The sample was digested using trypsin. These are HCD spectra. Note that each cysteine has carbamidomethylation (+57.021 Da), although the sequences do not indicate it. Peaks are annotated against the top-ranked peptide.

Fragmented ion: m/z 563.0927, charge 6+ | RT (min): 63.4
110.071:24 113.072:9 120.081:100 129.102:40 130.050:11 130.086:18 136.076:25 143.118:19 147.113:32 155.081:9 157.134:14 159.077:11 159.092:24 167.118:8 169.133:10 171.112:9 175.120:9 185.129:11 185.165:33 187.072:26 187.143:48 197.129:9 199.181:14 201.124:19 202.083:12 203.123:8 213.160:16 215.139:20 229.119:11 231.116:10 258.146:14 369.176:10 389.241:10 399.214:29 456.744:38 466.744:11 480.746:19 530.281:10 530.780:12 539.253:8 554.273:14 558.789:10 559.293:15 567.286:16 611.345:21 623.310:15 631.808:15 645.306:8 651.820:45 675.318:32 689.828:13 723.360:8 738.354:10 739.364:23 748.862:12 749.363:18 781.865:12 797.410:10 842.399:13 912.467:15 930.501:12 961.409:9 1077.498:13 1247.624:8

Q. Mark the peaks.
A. 110.071 Imm-H; 120.081 Imm-F; 129.102 y1-H2O; 130.086 y1-NH3; 136.076 Imm-Y; 147.113 y1; 157.134 int. AL-CO; 159.077 int. GE-CO; 159.092 Imm-W; 185.129 int. AL; 187.072 int. GE; 258.146 y2-H2O; 389.241 y3; 399.214 b6(2+); 480.746 b7(2+); 530.281 b8(2+); 530.780 b8(2+)+i; 558.789 b9(2+); 567.286 y10(2+); 611.345 b5; 623.310 b10(2+); 631.808 y11(2+); 651.820 b11(2+); 675.318 y12(2+); 748.862 y13(2+); 749.363 y13(2+)+i; 781.865 b13(2+); 797.410 b6

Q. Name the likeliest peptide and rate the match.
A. RAFVHWYVGEGMEEGEFSEAREDMAALEK (0.99)

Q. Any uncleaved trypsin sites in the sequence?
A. 2 skipped, after R1 and R21.